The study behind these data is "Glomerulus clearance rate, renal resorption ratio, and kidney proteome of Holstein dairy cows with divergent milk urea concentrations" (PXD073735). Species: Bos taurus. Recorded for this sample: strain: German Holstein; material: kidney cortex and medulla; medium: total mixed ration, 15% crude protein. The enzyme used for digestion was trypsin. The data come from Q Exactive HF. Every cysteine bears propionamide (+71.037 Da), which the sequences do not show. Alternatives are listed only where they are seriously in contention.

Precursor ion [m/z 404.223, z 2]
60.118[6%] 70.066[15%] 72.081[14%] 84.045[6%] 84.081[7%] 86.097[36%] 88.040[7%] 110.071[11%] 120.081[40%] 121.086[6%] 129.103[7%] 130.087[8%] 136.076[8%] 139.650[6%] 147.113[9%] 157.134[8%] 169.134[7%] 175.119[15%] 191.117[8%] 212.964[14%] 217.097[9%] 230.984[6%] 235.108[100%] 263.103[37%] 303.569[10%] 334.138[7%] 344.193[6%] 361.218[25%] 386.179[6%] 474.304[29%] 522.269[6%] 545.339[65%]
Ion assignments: 175.119: y1, 361.218: y3, 474.304: y4, 545.339: y5, 263.103: b2, 334.138: b3, 344.193: y3-NH3, 88.040: a1, 235.108: a2, 72.081: imm(V), 86.097: imm(L/I), 120.081: imm(F), 121.086: imm(F) isotope
Top candidate: DFAISVR
Probability: 0.90
Elemental formula: C36H58N10O11
Calculated monoisotopic mass: 806.4287 Da
Explained intensity: 71%
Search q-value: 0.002
Source protein: Collagen type XV alpha 1 chain (COL15A1, F1MUC5)
Residues: 86-92
Neutral mass: 806.431 Da
Residues whose order the peaks leave open: D1-F2, S5-V6